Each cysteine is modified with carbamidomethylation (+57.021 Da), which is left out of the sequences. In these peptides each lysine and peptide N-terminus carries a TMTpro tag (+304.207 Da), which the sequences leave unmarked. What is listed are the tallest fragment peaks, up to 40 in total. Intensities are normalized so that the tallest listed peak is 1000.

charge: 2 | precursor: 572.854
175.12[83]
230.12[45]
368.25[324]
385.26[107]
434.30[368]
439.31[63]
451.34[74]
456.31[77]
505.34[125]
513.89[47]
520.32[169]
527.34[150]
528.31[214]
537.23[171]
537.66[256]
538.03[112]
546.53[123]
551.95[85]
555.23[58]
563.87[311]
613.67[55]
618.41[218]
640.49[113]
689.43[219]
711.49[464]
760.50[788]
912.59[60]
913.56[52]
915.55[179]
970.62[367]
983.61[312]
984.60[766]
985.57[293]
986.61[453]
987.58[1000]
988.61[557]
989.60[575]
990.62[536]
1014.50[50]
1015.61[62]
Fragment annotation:
- y1, 175.12
- y3-NH3, 368.25
- y3, 385.26
- b1, 434.30
- y4-NH3, 439.31
- y4, 456.31
- b2, 505.34
- y5, 527.34
- precursor-H2O(2+), 563.87
- b3, 618.41
- y6, 640.49
- b4, 689.43
- y7, 711.49
- b5, 760.50
- b7, 970.62
Call: EAIAAPLR - 0.99
Elemental formula: C45[13C]7H90N12[15N]2O14
Explained intensity: 37%
Backbone bonds with an ion: 6 of 7
Taxon: Streptomyces formicae
Measured neutral mass: 1143.693 Da

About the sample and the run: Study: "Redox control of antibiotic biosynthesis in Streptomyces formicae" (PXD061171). Material from Streptomyces formicae was analysed. Sample details: material: whole-cell biomass; medium: SFM agar; time: 5 days growth. The proteins had been digested by trypsin. The measurements used Orbitrap Eclipse as the mass spectrometer and CID for fragmentation. Fragment masses are of low resolution, good to about 0.5 m/z.